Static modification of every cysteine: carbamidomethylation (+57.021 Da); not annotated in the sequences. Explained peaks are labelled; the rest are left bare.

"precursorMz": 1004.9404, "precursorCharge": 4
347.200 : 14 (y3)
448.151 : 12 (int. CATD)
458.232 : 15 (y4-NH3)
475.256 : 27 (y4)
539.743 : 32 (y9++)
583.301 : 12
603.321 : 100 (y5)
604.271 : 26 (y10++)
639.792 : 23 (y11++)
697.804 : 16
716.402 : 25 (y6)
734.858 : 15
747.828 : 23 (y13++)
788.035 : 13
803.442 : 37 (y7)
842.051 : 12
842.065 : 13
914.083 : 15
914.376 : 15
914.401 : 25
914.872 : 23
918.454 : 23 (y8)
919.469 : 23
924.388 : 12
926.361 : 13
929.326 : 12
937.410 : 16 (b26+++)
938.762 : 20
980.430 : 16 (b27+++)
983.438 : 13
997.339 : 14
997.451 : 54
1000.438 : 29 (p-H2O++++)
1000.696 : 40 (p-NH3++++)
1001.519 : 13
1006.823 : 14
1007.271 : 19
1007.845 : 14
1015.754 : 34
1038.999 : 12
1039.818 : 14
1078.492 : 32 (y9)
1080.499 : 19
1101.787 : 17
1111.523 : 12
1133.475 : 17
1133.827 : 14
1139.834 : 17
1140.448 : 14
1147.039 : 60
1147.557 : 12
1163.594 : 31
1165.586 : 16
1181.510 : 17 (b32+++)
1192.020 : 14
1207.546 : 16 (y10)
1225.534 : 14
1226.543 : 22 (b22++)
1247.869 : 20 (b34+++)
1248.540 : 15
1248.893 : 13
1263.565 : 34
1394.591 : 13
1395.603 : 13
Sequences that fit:
  HSTGVASVLNLCEVLLHDCDACATDAECDSIQQATR | high
Mods: only the fixed ones
Formula: C161H262N50O62S4
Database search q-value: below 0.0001
Stretches of unproven order: H1-C22, T24-D25, T35-R36

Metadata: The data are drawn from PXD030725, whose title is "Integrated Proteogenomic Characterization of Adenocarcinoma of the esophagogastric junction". Source species: Homo sapiens. Digestion: trypsin. The spectra were recorded on autoflex.